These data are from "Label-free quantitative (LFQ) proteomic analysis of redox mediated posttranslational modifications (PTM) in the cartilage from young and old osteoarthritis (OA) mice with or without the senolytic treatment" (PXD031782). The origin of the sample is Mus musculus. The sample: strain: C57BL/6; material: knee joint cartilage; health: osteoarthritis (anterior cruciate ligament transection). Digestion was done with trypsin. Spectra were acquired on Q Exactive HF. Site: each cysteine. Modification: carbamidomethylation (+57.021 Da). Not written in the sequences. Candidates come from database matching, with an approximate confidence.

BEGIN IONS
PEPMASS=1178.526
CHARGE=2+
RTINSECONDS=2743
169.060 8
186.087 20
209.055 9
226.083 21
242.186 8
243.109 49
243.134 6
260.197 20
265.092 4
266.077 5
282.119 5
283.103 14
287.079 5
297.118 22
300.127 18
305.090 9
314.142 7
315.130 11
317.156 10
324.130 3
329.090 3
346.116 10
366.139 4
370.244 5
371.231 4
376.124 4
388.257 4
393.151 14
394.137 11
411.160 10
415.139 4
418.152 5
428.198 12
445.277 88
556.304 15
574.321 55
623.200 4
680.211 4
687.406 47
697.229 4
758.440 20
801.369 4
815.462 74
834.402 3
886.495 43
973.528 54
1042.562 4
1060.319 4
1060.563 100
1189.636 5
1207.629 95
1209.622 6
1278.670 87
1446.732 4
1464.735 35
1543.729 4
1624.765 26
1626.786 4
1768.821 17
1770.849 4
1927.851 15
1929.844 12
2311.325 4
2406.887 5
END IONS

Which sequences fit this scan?
NQGQCGSCWAFSSAGALEGQLK, probability 99%

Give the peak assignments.
186.087 -> int. QG, 226.083 -> b2-NH3+, 242.186 -> y2-H2O+, 243.109 -> b2+, 243.134 -> int. LE, 260.197 -> y2+, 282.119 -> b3-H2O+, 283.103 -> b3-NH3+, 287.079 -> int. CGS-H2O, 297.118 -> int. EGQ-H2O, 300.127 -> b3+, 305.090 -> int. CGS, 315.130 -> int. EGQ, 346.116 -> int. GQC, 370.244 -> y3-H2O+, 371.231 -> y3-NH3+, 388.257 -> y3+, 411.160 -> b4-NH3+, 418.152 -> int. CWA, 445.277 -> y4+, 556.304 -> y5-H2O+, 574.321 -> y5+, 687.406 -> y6+, 758.440 -> y7+, 815.462 -> y8+, 886.495 -> y9+, 973.528 -> y10+, 1042.562 -> y11-H2O+, 1060.563 -> y11+, 1189.636 -> y12-H2O+, 1207.629 -> y12+, 1278.670 -> y13+, 1446.732 -> y14-H2O+, 1464.735 -> y14+, 1624.765 -> y15+, 1768.821 -> y17+

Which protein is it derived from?
Cathepsin K (Ctsk, P55097), residues 132 to 153.

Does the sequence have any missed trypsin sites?
Zero missed sites.

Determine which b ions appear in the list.
b2 and b3.